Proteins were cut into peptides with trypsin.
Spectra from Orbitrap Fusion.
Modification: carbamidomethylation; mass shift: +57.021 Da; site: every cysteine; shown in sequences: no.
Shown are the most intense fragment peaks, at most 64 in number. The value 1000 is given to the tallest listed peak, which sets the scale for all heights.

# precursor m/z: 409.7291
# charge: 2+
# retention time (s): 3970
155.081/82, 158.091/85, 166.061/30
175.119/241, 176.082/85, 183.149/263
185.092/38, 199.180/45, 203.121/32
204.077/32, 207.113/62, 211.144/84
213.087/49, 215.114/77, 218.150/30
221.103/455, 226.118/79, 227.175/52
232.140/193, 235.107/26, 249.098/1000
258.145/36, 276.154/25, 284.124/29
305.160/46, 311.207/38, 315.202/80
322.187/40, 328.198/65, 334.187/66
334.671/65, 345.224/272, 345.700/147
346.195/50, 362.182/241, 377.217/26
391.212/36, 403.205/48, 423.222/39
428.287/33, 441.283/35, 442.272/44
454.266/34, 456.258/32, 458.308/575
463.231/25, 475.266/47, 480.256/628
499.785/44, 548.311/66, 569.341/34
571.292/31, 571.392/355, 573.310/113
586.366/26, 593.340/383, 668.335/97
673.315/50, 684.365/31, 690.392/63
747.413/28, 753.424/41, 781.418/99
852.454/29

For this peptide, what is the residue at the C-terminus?
R, arginine.

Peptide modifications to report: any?
Modifications to report: none.

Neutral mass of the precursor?
By the relation M = (m/z − 1.00728) × 2, M is 817.444 Da.

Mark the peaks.
y1+	175.119
y2+	322.187
y4+	480.256
y5+	593.340
y6+	690.392
y6++	345.700
y7+	747.413
b3+	226.118
y1-NH3+	158.091
y2-NH3+	305.160
y3-H2O+	391.212
y4-NH3+	463.231

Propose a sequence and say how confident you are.
AGPLASFR (secure, 99%)